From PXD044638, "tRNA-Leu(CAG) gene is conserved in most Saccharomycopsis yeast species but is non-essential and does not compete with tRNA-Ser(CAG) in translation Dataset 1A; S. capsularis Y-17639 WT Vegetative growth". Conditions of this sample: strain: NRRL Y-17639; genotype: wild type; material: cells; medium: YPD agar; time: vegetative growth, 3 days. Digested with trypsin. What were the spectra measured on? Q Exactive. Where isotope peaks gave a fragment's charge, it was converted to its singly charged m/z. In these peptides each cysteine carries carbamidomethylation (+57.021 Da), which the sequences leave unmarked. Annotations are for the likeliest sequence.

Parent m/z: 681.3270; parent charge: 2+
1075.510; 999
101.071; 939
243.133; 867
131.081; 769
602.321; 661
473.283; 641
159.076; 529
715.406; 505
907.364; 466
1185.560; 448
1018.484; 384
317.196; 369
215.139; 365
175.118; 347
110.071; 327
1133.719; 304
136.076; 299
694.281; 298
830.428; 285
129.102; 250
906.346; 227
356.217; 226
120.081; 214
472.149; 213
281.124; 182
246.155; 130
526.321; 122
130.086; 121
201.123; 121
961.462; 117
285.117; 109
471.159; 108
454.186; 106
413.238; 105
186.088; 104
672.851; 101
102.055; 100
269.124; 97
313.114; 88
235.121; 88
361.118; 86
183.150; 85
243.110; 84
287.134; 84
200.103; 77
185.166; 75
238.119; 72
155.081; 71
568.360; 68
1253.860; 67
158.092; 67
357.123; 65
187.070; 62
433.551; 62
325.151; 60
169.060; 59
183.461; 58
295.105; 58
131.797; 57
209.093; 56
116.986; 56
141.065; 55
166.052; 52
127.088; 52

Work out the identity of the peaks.
101.07	imm. Q
102.06	imm. E
131.08	a2
141.07	b2-H2O
158.09	y1-NH3
159.08	b2
169.06	EG-H2O internal
175.12	y1
186.09	QG internal
187.07	EG internal
200.10	AQ internal
215.14	IE-CO internal
243.11	QGG internal
243.13	IE internal
246.16	y2
269.12	b3-H2O
287.13	b3
317.20	y3
361.12	GGMD internal
473.28	y5
602.32	y6
715.41	y7
830.43	y8
961.46	y9
1018.48	y10
1075.51	y11
1185.56	y12-H2O

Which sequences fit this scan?
SAQGGMDIEGVAAR (confidence 0.99)

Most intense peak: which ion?
That's y11 at m/z 1075.510, in other words the last 11 residues (GGMDIEGVAAR), charge 1+.

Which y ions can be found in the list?
y1, y2, y3, y5, y6, y7, y8, y9, y10 and y11.

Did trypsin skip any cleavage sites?
No, none.

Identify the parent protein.
Succinate--CoA ligase [ADP-forming] subunit beta, mitochondrial (DASC09_016000, A0AAV5QIG4, Saccharomycopsis crataegensis), residues 157 to 170.